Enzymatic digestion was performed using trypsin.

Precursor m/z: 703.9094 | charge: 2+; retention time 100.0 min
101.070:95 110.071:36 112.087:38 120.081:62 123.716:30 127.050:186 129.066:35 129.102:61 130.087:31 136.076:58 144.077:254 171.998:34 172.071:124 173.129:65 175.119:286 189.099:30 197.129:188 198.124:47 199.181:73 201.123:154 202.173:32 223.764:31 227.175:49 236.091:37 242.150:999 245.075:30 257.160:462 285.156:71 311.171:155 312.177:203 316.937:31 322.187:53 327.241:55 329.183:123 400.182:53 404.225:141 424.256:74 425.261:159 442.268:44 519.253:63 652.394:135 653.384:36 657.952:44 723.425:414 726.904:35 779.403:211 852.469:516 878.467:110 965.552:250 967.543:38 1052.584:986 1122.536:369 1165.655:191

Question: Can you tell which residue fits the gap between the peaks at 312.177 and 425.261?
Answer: Difference 113.084, in line with leucine or isoleucine (L/I) (residue mass 113.084).

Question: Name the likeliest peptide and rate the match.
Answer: GALISLEAQVLHR
Confidence in the match: confident, 99%

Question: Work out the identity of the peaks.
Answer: y1 175.119; y2 312.177; y3 425.261; y5 652.394; y6 723.425; y7 852.469; y8 965.552; y9 1052.584; b2 129.066; b3 242.150; b5 442.268; b5-H2O 424.256; a2 101.070; int(IS-CO) 173.129; int(LI-CO) 199.181; int(IS) 201.123; int(LI) 227.175; imm H 110.071; imm R-NH3 112.087

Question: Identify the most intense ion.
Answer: m/z 242.150 corresponds to b3, i.e. the first 3 residues (GAL), charge 1+.